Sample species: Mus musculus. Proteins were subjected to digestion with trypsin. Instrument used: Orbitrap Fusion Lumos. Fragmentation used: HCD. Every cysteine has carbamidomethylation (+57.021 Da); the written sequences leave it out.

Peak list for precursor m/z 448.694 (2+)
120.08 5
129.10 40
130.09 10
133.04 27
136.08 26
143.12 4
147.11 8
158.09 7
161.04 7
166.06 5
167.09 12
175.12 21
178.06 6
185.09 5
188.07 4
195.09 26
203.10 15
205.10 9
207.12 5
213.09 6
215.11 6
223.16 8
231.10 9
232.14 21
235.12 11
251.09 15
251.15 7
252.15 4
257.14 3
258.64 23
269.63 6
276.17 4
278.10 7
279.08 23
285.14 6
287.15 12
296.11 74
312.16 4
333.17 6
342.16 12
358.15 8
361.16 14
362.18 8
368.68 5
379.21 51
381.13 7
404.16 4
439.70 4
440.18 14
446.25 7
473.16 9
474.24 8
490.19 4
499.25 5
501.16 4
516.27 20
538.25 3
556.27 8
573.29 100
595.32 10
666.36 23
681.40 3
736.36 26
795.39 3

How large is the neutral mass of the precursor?
Neutral mass = 2 × (m/z − 1.00728) = 895.373 Da.

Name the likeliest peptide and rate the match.
CYGHFGR 0.99

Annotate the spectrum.
y5: 573.29
a2: 296.11
y3: 379.21
a1: 133.04
immonium Y: 136.08
internal GH: 195.09
y6: 736.36
y4++: 258.64
y1: 175.12
y2: 232.14
y4: 516.27
precursor-NH3++: 440.18
y5++: 287.15
internal GH-CO: 167.09
internal GHF: 342.16
internal FG: 205.10
y3-NH3: 362.18
internal YGH: 358.15
y5-NH3: 556.27
y1-NH3: 158.09
b3: 381.13
internal HF: 285.14
y6++: 368.68
immonium F: 120.08
y4-NH3: 499.25
internal HF-CO: 257.14

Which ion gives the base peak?
m/z 573.29 is y5: the last 5 residues (GHFGR), charge 1+.